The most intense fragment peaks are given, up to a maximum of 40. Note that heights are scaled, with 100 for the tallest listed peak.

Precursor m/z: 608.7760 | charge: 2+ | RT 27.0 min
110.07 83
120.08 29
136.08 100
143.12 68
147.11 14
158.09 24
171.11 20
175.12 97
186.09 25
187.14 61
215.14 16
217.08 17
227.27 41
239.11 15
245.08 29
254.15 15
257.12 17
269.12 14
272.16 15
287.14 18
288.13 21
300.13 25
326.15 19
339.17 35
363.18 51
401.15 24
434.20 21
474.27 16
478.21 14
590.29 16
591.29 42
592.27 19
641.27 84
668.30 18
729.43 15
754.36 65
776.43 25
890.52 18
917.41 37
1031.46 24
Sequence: ANNYIYDMGR
Match confidence: 99%
Mods: none
Calculated monoisotopic mass: 1215.5343 Da
Precursor error: +2.6 ppm
Intensity explained: 42%
Bonds covered: 7 of 9
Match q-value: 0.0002
Neutral mass: 1215.537 Da
Peptide ends: one end was not made by the enzyme
Order not shown by the fragments: A1-N2, M8-G9
Marked peaks:
175.12	y1
363.18	y3
478.21	y4
641.27	y5
754.36	y6
917.41	y7
1031.46	y8
186.09	b2
300.13	b3
158.09	a2
136.08	imm. Y

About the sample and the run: The protease here was trypsin. The fragmentation method was HCD.